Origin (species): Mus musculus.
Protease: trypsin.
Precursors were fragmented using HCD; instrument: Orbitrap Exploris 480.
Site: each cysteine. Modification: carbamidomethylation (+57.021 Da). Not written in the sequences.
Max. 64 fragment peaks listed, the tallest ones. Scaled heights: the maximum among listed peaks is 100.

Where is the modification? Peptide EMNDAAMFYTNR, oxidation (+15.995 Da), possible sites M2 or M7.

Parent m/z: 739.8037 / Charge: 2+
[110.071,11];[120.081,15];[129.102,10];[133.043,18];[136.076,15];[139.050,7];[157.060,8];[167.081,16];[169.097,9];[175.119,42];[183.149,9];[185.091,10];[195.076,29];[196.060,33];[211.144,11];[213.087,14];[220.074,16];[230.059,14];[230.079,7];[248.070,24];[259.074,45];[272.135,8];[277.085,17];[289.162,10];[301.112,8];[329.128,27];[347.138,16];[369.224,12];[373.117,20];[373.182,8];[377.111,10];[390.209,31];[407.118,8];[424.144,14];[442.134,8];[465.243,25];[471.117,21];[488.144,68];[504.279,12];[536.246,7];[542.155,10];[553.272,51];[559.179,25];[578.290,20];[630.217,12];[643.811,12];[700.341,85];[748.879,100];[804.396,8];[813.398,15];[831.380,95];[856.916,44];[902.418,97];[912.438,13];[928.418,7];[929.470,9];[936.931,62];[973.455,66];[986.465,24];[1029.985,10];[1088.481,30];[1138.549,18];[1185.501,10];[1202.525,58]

Supporting ion data: y6 at 831.380, y7 at 902.418 and y8 at 973.455. Fit: M2, not M7. EM[+15.9949]NDAAMFYTNR, modified at M2.

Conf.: almost certain
Peak assignments: 175.119 = y1 +R, 289.162 = y2 +N, 390.209 = y3 +T, 553.272 = y4 +Y, 700.341 = y5 +F, 831.380 = y6 +M, 902.418 = y7 +A, 973.455 = y8 +A, 1088.481 = y9 +D, 1202.525 = y10 +N, 277.085 = b2 +EM[+15.9949], 272.135 = y2-NH3, 373.182 = y3-NH3, 536.246 = y4-NH3, 1185.501 = y10-NH3, 213.087 = b2-CH4SO, 259.074 = b2-H2O, 373.117 = b3-H2O, 488.144 = b4-H2O, 559.179 = b5-H2O, 630.217 = b6-H2O, 301.112 = int NDA, 377.111 = int M[+15.9949]ND, 120.081 = imm F, 136.076 = imm Y